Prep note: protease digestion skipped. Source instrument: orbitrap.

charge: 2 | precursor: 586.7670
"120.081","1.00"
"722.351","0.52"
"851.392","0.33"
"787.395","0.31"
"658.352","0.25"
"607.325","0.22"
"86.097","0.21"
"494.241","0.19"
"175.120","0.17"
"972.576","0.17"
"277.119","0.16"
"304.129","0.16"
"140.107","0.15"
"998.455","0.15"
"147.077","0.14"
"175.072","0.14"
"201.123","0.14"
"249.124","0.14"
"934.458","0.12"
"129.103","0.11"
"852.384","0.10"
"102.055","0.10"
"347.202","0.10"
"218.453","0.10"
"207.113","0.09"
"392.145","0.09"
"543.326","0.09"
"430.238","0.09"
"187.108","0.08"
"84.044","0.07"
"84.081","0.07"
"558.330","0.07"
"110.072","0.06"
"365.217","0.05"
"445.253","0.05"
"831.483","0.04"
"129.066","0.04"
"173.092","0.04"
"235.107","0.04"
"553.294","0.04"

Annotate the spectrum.
  84.044 imm. E-H2O
  86.097 imm. L/I
  102.055 imm. E
  120.081 imm. F
  147.077 a2
  173.092 internal AT
  175.072 b2
  175.120 y1
  207.113 internal SF-CO
  235.107 internal SF
  249.124 internal FE-CO
  277.119 internal FE
  304.129 b3-H2O
  347.202 y3
  392.145 internal FED
  430.238 y4-CH4SO
  494.241 y4
  543.326 y5-CH4SO
  607.325 y5
  658.352 y6-CH4SO
  722.351 y6
  787.395 y7-CH4SO
  851.392 y7
  998.455 y8

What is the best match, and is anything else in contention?
1. SSFEDIM[+15.9949]ATR 99%

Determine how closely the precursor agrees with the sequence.
We calculate m/z 586.7662, so the error is +1.3 ppm.

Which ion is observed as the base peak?
Peak at m/z 120.081, assigned imm. F: the immonium ion of phenylalanine.